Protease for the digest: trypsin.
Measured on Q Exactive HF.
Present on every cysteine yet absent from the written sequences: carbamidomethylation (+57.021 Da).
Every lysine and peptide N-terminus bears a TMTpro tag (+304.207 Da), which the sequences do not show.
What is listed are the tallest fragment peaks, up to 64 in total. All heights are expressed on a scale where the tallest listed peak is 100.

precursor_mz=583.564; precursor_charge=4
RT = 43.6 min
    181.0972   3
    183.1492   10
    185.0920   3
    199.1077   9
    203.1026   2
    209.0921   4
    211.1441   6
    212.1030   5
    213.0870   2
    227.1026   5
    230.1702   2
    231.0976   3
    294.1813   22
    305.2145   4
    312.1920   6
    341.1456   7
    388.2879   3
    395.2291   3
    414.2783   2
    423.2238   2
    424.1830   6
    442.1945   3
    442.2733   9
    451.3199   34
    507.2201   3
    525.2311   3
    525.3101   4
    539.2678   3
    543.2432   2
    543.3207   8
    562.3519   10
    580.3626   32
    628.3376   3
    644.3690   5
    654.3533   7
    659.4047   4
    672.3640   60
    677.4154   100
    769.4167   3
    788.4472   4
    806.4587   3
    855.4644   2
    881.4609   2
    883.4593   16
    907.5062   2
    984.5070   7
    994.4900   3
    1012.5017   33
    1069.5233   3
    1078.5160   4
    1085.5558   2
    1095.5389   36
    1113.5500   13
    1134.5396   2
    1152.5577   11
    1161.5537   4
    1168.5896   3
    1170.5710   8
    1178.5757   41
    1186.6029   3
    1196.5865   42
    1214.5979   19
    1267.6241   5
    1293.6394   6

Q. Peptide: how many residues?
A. It has 15 residues.

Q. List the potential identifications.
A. HTEPNETTPLTEPEK, probability 0.99

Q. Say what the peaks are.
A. 181.10 [int TP-H2O], 183.15 [int PL-CO], 185.09 [int TT-H2O], 199.11 [int TP], 203.10 [int TT], 209.09 [int EP-H2O], 211.14 [int PL], 212.10 [int PN], 213.09 [int TE-H2O], 227.10 [int EP], 231.10 [int TE], 294.18 [int TPL-H2O], 305.21 [tag ion], 312.19 [int TPL], 341.15 [int EPN], 414.28 [a1], 442.19 [int TEPN], 442.27 [b1], 451.32 [y1], 525.31 [b2-H2O], 543.24 [int PNETT], 543.32 [b2], 562.35 [y2-H2O], 580.36 [y2], 644.37 [a3], 654.35 [b3-H2O], 659.40 [y3-H2O], 672.36 [b3], 677.42 [y3], 769.42 [b4], 788.45 [y4-H2O], 806.46 [y4], 855.46 [a5], 883.46 [b5], 907.51 [y5], 984.51 [a6], 994.49 [b6-H2O], 1012.50 [b6], 1085.56 [a7], 1095.54 [b7-H2O], 1113.55 [b7], 1186.60 [a8], 1196.59 [b8-H2O], 1214.60 [b8], 1293.64 [b9-H2O]

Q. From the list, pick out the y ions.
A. y1, y2, y3, y4 and y5.

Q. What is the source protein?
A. Neural cell adhesion molecule 1 (Ncam1, P13596), residues 806 to 820.

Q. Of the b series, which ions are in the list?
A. b1, b2, b3, b4, b5, b6, b7 and b8.